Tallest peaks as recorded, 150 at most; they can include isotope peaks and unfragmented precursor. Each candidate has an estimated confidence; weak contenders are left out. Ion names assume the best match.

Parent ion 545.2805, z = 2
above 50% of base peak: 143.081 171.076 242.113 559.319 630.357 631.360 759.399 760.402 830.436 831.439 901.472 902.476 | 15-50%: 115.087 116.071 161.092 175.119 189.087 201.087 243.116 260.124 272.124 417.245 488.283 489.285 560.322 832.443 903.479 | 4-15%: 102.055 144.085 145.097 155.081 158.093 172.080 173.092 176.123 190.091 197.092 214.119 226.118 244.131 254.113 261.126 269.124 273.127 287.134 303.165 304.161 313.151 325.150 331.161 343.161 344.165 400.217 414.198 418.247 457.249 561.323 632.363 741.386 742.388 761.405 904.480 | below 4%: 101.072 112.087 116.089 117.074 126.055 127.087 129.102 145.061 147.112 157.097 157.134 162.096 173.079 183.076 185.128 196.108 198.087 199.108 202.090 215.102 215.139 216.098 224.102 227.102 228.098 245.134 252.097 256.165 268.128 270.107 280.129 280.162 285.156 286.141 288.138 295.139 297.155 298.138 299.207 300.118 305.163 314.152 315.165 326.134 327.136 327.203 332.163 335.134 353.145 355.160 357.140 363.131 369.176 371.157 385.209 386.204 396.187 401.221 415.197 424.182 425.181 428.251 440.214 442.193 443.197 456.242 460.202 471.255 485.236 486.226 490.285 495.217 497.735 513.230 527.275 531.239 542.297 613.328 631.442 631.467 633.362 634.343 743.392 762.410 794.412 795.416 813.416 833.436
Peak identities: 175.119 y1, 304.161 y2, 417.245 y3, 488.283 y4, 559.319 y5, 280.162 y5(2+), 630.357 y6, 759.399 y7, 830.436 y8, 901.472 y9, 189.087 b2, 260.124 b3, 331.161 b4, 460.202 b5, 531.239 b6, 158.093 y1-NH3, 287.134 y2-NH3, 400.217 y3-NH3, 471.255 y4-NH3, 542.297 y5-NH3, 613.328 y6-NH3, 741.386 y7-H2O, 813.416 y8-NH3, 171.076 b2-H2O, 242.113 b3-H2O, 313.151 b4-H2O, 442.193 b5-H2O, 513.230 b6-H2O, 161.092 a2, 303.165 a4, 115.087 int. AA-CO, 143.081 int. AA, 145.097 int. TA-CO, 155.081 int. TA-H2O, 157.134 int. AI-CO, 173.092 int. TA, 183.076 int. AE-H2O, 185.128 int. AI, 201.087 int. AE, 214.119 int. AAA, 226.118 int. TAA-H2O, 244.131 int. TAA, 254.113 int. AAE-H2O, 256.165 int. AAI, 272.124 int. AAE, 327.203 int. AAAI, 343.161 int. AAEA, 385.209 int. AAIE, 102.055 E immonium, 112.087 R-NH3 immonium, 116.089 int. AA-CO M+1, 144.085 int. AA M+1, 162.096 a2 M+1, 172.080 b2-H2O M+1, 176.123 y1 M+1, 190.091 b2 M+1, 202.090 int. AE M+1, 243.116 b3-H2O M+1, 245.134 int. TAA M+1, 261.126 b3 M+1, 273.127 int. AAE M+1, 288.138 y2-NH3 M+1, 305.163 y2 M+1, 314.152 b4-H2O M+1, 332.163 b4 M+1, 344.165 int. AAEA M+1, 401.221 y3-NH3 M+1, 418.247 y3 M+1, 443.197 b5-H2O M+1, 489.285 y4 M+1, 490.285 y4 M+2, 560.322 y5 M+1, 561.323 y5 M+2, 631.360 y6 M+1, 632.363 y6 M+2, 633.362 y6 M+3, 760.402 y7 M+1, 761.405 y7 M+2, 762.410 y7 M+3, 831.439 y8 M+1, 832.443 y8 M+2, 902.476 y9 M+1, 903.479 y9 M+2, 904.480 y9 M+3
Ranked matches:
  STAAEAAAIER (confidence 0.99)
Molecular formula: C44H76N14O18
Calculated monoisotopic mass: 1088.5462 Da
Backbone bonds with an ion: 9 of 10
Measured neutral mass: 1088.546 Da

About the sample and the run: The material is from Drosophila melanogaster. Enzymatic digestion was performed using trypsin. Instrument and fragmentation method: Q Exactive, HCD.